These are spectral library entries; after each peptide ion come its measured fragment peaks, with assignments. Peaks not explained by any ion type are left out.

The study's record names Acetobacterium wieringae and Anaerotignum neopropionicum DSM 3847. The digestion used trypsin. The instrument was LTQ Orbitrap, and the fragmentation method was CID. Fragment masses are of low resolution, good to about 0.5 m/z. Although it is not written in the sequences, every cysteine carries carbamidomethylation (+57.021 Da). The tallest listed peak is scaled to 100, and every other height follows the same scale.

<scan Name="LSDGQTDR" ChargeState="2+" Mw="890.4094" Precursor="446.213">
<masses>173.1 175.1 183.2 201.0 290.2 298.2 316.2 391.2 574.3 576.4 673.3 691.4 760.3 778.5</masses>
<heights>16 3 3 24 3 7 6 15 16 22 4 100 7 28</heights>
<annotation>"a2" "y1" "b2-H2O" "b2" "y2" "b3-H2O" "b3" "y3" "a6" "y5" "y6-H2O" "y6" "y7-H2O" "y7"</annotation>
</scan>
Assignment confidence: 0.99

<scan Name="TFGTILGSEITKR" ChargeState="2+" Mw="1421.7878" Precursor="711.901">
<masses>221.2 249.1 288.2 389.1 395.8 407.3 452.4 502.4 508.8 517.4 520.3 588.1 615.3 616.4 646.4 661.5 672.4 702.9 733.5 790.5 791.5 878.5 903.5 904.6 1016.7 1017.8 1174.6 1175.8</masses>
<heights>5 4 3 6 3 3 4 12 4 11 4 40 15 3 4 6 5 39 11 100 17 5 80 19 20 3 12 8</heights>
<annotation>"a2" "b2" "b3-H2O" "b4-H2O" "y7²⁺" "b4" "y8²⁺" "b5-H2O" "y9²⁺" "y4" "b5" "y11²⁺" "b6-H2O" "b6-H2O 13C" "y5" "y12²⁺" "b7-H2O" "precursor-H2O²⁺" "y6" "y7" "y7 13C" "a9" "y8" "y8 13C" "y9" "y9 13C" "y11" "y11 13C"</annotation>
</scan>
Assignment confidence: 0.99

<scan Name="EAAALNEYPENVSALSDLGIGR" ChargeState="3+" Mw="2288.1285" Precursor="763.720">
<masses>232.1 345.2 402.3 456.3 515.3 542.3 630.3 631.3 651.2 694.8 699.4 714.4 717.3 718.4 721.3 730.3 777.9 786.9 796.1 830.6 845.4 862.3 887.6 901.4 917.4 944.4 973.0 988.6 1029.3 1301.8</masses>
<heights>22 23 63 11 22 10 45 9 39 10 15 18 71 10 68 9 8 70 16 79 10 49 41 10 12 99 93 25 100 18</heights>
<annotation>"y2" "y3" "y4" "b5" "y5" "a6" "y6" "y6 13C" "b12²⁺" "b13²⁺" "b7 or y7-H2O" "y14²⁺" "y7" "y7 13C" "b14-H2O²⁺" "b14²⁺" "b15-H2O²⁺" "b15²⁺" "y15²⁺" "b16²⁺ or y8" "b8-NH3" "b8" "b17²⁺" "y9" "y17²⁺" "b18²⁺" "b19²⁺" "y10" "b20²⁺" "b12"</annotation>
</scan>
Assignment confidence: 0.99